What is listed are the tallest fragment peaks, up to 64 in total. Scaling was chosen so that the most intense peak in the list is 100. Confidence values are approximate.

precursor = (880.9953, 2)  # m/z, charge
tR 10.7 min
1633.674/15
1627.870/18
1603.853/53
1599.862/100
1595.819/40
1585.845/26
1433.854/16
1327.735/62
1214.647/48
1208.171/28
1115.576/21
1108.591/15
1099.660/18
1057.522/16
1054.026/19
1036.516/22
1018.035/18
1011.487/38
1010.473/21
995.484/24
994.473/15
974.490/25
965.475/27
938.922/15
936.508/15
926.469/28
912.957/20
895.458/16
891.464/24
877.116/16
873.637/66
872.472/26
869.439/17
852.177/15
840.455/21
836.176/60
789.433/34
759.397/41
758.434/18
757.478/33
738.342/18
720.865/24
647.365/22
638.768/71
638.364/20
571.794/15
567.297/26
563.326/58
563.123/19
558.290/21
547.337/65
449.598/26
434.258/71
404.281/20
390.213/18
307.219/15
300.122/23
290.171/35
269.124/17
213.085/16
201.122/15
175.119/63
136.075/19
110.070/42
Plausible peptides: {"(+304.21)-ELPLTNPELFQR": 0.99}
Modifications: a TMTpro tag on the N-terminus | Chemical formula: C74[13C]7H130N18[15N]2O23 | Theoretical neutral mass: 1759.9793 Da | Precursor error: -1.9 ppm | Share of listed intensity explained: 24% | Cleavages seen: 6 of 11 | From protein: 26S proteasome regulatory subunit 10B (PSMC6, P62333) | Protein positions: 150-161 | Protein's organism: Homo sapiens | Neutral mass: 1759.976 Da | Order not fixed by the main ion series: P3-L4, T5-N6, P7-E8, L9-Q11
Fragment matches: {"175.119": "y1", "434.258": "b1", "547.337": "b2", "563.326": "y4", "757.478": "b4", "789.433": "y6", "872.472": "prec-NH3++", "1214.647": "y10", "1327.735": "y11"}

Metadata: The specimen is from Homo sapiens. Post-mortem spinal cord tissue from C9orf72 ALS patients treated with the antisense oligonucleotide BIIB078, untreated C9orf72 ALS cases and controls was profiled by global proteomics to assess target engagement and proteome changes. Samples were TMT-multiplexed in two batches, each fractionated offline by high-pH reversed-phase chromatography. Experimental condition: run type: fraction series; material: spinal cord tissue; extract: high-pH reversed-phase peptide fraction; fraction: 86. Proteolysis was carried out with trypsin. Spectra were recorded on Orbitrap Astral using HCD fragmentation.